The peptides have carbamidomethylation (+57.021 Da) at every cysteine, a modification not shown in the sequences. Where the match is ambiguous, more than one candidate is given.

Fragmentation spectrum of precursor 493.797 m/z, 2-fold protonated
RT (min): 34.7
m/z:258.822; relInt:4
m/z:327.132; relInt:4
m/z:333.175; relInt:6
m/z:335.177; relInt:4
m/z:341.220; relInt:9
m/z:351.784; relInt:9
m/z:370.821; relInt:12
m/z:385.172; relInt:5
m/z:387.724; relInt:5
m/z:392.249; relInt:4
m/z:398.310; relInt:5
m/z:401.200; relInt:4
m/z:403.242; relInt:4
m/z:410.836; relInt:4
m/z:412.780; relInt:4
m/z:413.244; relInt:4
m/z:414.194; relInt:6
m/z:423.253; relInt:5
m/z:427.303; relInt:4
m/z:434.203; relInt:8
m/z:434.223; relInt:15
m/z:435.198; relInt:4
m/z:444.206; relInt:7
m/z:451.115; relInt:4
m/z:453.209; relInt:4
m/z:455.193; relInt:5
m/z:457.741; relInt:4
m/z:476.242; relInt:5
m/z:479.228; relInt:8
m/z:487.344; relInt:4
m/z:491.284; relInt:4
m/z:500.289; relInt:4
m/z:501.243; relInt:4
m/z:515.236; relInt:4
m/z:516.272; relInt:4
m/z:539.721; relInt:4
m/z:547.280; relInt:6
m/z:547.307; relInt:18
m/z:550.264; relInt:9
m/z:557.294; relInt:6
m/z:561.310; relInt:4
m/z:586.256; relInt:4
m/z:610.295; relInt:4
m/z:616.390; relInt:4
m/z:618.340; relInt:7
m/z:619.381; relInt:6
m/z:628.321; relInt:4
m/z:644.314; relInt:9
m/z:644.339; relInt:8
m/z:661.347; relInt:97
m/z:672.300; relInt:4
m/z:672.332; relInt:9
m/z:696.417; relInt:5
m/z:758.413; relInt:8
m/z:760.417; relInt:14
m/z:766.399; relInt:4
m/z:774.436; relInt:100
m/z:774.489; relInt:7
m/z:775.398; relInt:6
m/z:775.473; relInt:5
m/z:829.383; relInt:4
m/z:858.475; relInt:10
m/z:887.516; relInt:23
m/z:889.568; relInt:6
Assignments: y3 +DAK 333.175, y4 +T 434.223, y5 +L 547.307, y6 +N 661.347, y7 +I 774.436, y7^2+ 387.724, y8 +L 887.516, int LIN 341.220, int LTDA 401.200, int NLTD 444.206
Suggested sequence: VLINLTDAK (0.99)
PTMs: none | Molecular formula: C44H79N11O14 | Calculated monoisotopic mass: 985.5808 Da | Bond coverage: 6 of 8 | Source protein: TonB-dependent outer membrane receptor ChvT (chvT, A0A0H3CCA6) | Protein positions: 782-790 | Precursor neutral mass: 985.579 Da | Residues whose order the peaks leave open: D7-K9

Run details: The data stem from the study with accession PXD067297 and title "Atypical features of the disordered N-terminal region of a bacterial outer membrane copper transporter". The sample originates from Caulobacter vibrioides NA1000. Conditions of this sample: strain: NA1000; medium: PYE. The proteins underwent trypsin digestion. The instrument in this experiment was timsTOF Pro.